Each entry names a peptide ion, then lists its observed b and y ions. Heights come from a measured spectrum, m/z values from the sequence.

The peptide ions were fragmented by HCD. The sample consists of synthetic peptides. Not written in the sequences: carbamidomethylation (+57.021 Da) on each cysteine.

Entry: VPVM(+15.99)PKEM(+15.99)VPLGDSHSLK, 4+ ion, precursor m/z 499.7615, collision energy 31
147.11 (I=16) y1
197.13 (I=41) b2
242.65 (I=9) y4++
260.20 (I=3) y2
286.16 (I=51) y5++
296.20 (I=3) b3
318.51 (I=6) y9+++
343.68 (I=4) y6++
347.23 (I=16) y3
372.19 (I=7) y7++
399.21 (I=3) b7++
428.73 (I=3) y8++
443.23 (I=9) b4
472.73 (I=50) b8++
477.26 (I=100) y9++
484.29 (I=7) y4
518.60 (I=15) y14+++
522.27 (I=31) b9++
526.79 (I=3) y10++
550.61 (I=3) b15+++
567.62 (I=13) y15+++
570.79 (I=4) b10++
571.32 (I=21) y5
600.64 (I=9) y16+++
627.34 (I=9) b11++
632.99 (I=49) y17+++
664.83 (I=4) y12++
686.35 (I=10) y6
713.36 (I=10) b13++
728.88 (I=1) y13++
743.37 (I=72) y7
756.88 (I=1) b14++
777.40 (I=31) y14++
825.40 (I=3) b15++
850.92 (I=12) y15++
856.45 (I=22) y8
900.46 (I=3) y16++
944.46 (I=13) b8
953.51 (I=59) y9
1052.57 (I=1) y10

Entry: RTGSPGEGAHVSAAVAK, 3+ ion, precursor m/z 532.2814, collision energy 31
147.11 (I=26) y1
218.15 (I=23) y2
317.22 (I=3) y3
371.68 (I=6) b8++
391.73 (I=26) y8++
402.21 (I=6) b4
427.25 (I=3) y9++
455.76 (I=10) y10++
475.73 (I=55) b10++
525.26 (I=23) b11++
546.32 (I=29) y6
556.28 (I=6) b6
568.78 (I=19) b12++
597.32 (I=3) y13++
604.29 (I=39) b13++
639.81 (I=100) b14++
645.39 (I=23) y7
685.33 (I=13) b7
689.35 (I=26) b15++
724.87 (I=13) b16++
742.35 (I=10) b8
782.45 (I=6) y8
813.38 (I=35) b9
950.44 (I=3) b10

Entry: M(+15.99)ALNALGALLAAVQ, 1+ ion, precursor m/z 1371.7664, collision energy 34
147.08 (I=5) y1
219.08 (I=36) b2
246.14 (I=5) y2
332.16 (I=57) b3
388.22 (I=2) y4
446.21 (I=32) b4
517.24 (I=100) b5
630.33 (I=31) b6
687.35 (I=20) b7
758.39 (I=58) b8
871.47 (I=39) b9
984.55 (I=11) b10
1055.59 (I=6) b11
1126.63 (I=2) b12

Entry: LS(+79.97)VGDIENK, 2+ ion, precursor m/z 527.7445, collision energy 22
147.11 (I=11) y1
261.16 (I=35) y2
281.09 (I=48) b2
380.16 (I=5) b3
387.70 (I=8) y7++
390.20 (I=16) y3
503.28 (I=28) y4
552.21 (I=8) b5
618.31 (I=13) y5
675.33 (I=100) y6
774.40 (I=70) y7
794.33 (I=3) b7
941.40 (I=36) y8

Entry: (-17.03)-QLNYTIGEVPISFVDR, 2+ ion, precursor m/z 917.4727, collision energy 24
175.12 (I=4) y1
290.15 (I=5) y2
339.17 (I=17) b3
389.21 (I=6) y3
502.23 (I=15) b4
536.28 (I=5) y4
603.28 (I=36) b5
623.31 (I=12) y5
716.36 (I=20) b6
748.39 (I=3) y13++
773.38 (I=14) b7
833.45 (I=100) y7
902.43 (I=17) b8
932.52 (I=31) y8
1001.49 (I=9) b9
1061.56 (I=11) y9
1118.58 (I=99) y10
1231.67 (I=22) y11
1332.72 (I=13) y12

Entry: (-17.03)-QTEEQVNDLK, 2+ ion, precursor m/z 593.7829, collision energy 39
147.11 (I=97) y1
213.09 (I=40) b2
260.20 (I=100) y2
342.13 (I=26) b3
375.22 (I=30) y3
471.17 (I=17) b4
489.27 (I=80) y4
588.34 (I=49) y5
716.39 (I=20) y6
845.44 (I=13) y7

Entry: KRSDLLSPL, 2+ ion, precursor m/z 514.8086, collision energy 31
132.10 (I=6) y1
229.15 (I=100) y2
244.13 (I=2) b4++
316.19 (I=13) y3
400.73 (I=3) b7++
449.26 (I=9) b8++
487.26 (I=5) b4
600.35 (I=7) b5
657.38 (I=4) y6
713.43 (I=22) b6
800.46 (I=53) b7